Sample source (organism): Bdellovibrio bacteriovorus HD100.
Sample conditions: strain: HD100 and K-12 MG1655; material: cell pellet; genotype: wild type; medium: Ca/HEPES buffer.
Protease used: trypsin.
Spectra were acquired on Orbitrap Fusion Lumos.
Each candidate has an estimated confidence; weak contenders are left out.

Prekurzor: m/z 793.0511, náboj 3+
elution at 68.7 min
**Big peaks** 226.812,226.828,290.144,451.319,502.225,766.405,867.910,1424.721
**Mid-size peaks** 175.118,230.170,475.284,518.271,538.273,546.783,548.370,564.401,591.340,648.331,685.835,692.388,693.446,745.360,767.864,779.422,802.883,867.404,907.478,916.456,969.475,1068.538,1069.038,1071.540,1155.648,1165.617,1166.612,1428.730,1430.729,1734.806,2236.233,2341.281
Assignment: (+304.21)-SAGATSQQGASFFM(+15.99)AIPDDR
How sure: fairly high
Formula: C95[13C]7H158N26[15N]2O35S
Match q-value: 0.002
Protein: General secretion pathway protein D (gspD, Q6MMM9)
Position in protein: 310-329
Neutral mass: 2376.131 Da
Fragment matches:
- y1, 175.118
- y2, 290.144
- y4, 502.225
- b4, 591.340
- b5, 692.388
- b6, 779.422
- b7, 907.478
- y8-CH4SO, 916.456